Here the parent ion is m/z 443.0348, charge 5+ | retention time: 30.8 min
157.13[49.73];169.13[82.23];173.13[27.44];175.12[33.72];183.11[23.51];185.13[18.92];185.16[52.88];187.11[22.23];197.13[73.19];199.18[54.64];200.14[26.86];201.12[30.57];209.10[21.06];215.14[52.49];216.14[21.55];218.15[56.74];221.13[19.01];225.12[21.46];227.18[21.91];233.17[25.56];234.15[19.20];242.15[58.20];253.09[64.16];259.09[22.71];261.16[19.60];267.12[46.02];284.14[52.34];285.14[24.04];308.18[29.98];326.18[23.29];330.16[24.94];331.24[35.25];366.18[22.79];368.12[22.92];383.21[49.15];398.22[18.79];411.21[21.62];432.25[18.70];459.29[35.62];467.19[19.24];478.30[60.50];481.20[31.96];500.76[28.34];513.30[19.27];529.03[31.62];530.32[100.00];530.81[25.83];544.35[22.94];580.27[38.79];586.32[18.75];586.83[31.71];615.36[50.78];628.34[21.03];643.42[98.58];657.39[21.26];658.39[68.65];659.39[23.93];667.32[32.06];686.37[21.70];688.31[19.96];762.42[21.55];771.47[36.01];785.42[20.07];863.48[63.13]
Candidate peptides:
#1 VLDHDVSKEEPVTFHFLAK	high
Molecular formula: C102H155N25O30; Calculated monoisotopic mass: 2210.1372 Da; Precursor error: +0.2 ppm; Backbone bonds with an ion: 7 of 18; Taxon: Homo sapiens; Neutral mass: 2210.138 Da; Order not shown by the fragments: V1-D5, V6-V12, A18-K19
Labelled peaks:
157.13[49.73] (?);169.13[82.23] (?);173.13[27.44] (?);175.12[33.72] (?);183.11[23.51] (?);185.13[18.92] (?);185.16[52.88] (a2);187.11[22.23] (?);197.13[73.19] (?);199.18[54.64] (?);200.14[26.86] (y2-H2O);201.12[30.57] (y2-NH3);209.10[21.06] (?);215.14[52.49] (?);216.14[21.55] (?);218.15[56.74] (y2);221.13[19.01] (?);225.12[21.46] (?);227.18[21.91] (?);233.17[25.56] (?);234.15[19.20] (?);242.15[58.20] (?);253.09[64.16] (?);259.09[22.71] (?);261.16[19.60] (?);267.12[46.02] (?);284.14[52.34] (?);285.14[24.04] (?);308.18[29.98] (y5^2+);326.18[23.29] (?);330.16[24.94] (?);331.24[35.25] (y3);366.18[22.79] (internal-LDH);368.12[22.92] (internal-DHD);383.21[49.15] (?);398.22[18.79] (internal-HFL);411.21[21.62] (?);432.25[18.70] (?);459.29[35.62] (?);467.19[19.24] (internal-DHDV);478.30[60.50] (y4);481.20[31.96] (internal-LDHD);500.76[28.34] (?);513.30[19.27] (?);529.03[31.62] (?);530.32[100.00] (?);530.81[25.83] (?);544.35[22.94] (?);580.27[38.79] (b5);586.32[18.75] (?);586.83[31.71] (?);615.36[50.78] (y5);628.34[21.03] (?);643.42[98.58] (?);657.39[21.26] (?);658.39[68.65] (?);659.39[23.93] (?);667.32[32.06] (?);686.37[21.70] (?);688.31[19.96] (?);762.42[21.55] (y6);771.47[36.01] (?);785.42[20.07] (?);863.48[63.13] (y7)

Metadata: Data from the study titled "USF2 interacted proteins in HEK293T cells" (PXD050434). The sample was sourced from Homo sapiens. The sample: strain: HEK293T; material: cells; genotype: overexpression of GFP-USF2; treatment: GFP-Trap pull-down (bait GFP-USF2); extract: GFP-Trap eluate. The protease here was trypsin. MS instrument: Orbitrap Exploris 240 | fragmentation: HCD.